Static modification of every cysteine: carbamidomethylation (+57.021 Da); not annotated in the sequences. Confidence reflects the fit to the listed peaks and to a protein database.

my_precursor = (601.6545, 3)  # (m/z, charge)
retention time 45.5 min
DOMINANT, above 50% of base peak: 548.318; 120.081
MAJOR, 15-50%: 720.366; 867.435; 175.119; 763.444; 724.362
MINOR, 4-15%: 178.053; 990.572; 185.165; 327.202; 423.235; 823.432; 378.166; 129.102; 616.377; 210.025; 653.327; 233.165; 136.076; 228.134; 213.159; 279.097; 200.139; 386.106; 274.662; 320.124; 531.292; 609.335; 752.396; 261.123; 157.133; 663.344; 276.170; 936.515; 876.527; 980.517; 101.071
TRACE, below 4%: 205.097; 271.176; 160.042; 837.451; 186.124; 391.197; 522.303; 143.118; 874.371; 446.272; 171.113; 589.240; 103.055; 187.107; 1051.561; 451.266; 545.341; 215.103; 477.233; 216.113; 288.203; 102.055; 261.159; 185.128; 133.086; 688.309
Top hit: FKDYVVALFGDPYIR
Probability: 0.99
Molecular formula: C88H127N19O22
Bond coverage: 12 of 14
From protein: VWFA domain-containing protein (BOX15_Mlig022224g1, A0A267GJ37)
Measured neutral mass: 1801.942 Da
Fragment ions:
548.318  y4
120.081  imm F
720.366  y6
867.435  y7
175.119  y1
823.432  b7
378.166  internal DYV
653.327  b5
233.165  internal LF-CO
136.076  imm Y
279.097  internal DY
274.662  y4++
320.124  internal FGD
531.292  y4-NH3
752.396  b6
261.123  internal PY
157.133  internal AL-CO
663.344  y5
276.170  b2
936.515  b8
980.517  y8
205.097  internal FG
271.176  y2-NH3
391.197  b3
143.118  internal VA-CO
171.113  internal VA
1051.561  y9
451.266  y3
477.233  internal DYVV
288.203  y2
261.159  internal LF
185.128  internal AL
Probably mixed in: VLNLFAVTGIR [z=2] - b2 213.159, b3 327.202, y4 446.272, y5 545.341, y6 616.377, y7 763.444, y8 876.527, y9 990.572

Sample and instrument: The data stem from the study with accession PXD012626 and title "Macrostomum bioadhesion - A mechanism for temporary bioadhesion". Sample source (organism): Macrostomum lignano. Recorded for this sample: strain: DV1; material: adhesive footprints. The proteins had been digested by trypsin. Measured on Q Exactive (HCD).